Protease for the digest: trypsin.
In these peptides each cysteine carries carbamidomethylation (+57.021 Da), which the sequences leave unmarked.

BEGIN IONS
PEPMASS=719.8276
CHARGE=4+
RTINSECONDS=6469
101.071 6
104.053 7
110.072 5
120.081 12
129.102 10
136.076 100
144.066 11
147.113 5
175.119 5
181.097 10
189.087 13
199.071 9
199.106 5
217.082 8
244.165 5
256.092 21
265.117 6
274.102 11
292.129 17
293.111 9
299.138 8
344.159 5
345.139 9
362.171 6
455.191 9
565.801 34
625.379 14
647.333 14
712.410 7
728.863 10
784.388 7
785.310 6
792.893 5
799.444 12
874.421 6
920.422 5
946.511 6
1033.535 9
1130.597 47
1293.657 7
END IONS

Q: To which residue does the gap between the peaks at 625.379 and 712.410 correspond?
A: Delta = 87.031; match: serine (S) (residue mass 87.032).

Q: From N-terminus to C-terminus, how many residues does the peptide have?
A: It contains 24 residues.

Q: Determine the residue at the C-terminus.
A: Lysine, K.

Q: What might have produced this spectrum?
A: DTGAPTYMYEYQYYPSFSSPQRPK - high

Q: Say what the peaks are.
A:
immonium Y 136.076
y10 1130.597
y10^2 565.801
b3-H2O 256.092
int(YQ) 292.129
y5 625.379
y11^2 647.333
a2 189.087
y7 799.444
immonium F 120.081
b3 274.102
y12^2 728.863
int(PT-H2O) 181.097
y1-H2O 129.102
y9 1033.535
b2-H2O 199.071
int(YE) 293.111
b4 345.139
int(YQY) 455.191
b2 217.082
y11 1293.657
y13-NH3^2 784.388
y6 712.410
immonium M 104.053
immonium Q 101.071
y14^2 874.421
int(PTY) 362.171
int(TY) 265.117
y8 946.511
int(PTY-H2O) 344.159
y2 244.165
y1 147.113
int(PT) 199.106
y13^2 792.893

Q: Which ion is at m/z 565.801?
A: The peak at m/z 565.801 is y10^2: the last 10 residues (PSFSSPQRPK), charge 2+.

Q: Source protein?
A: Carboxylesterase 1F (Ces1f, Q91WU0), residues 437 to 460.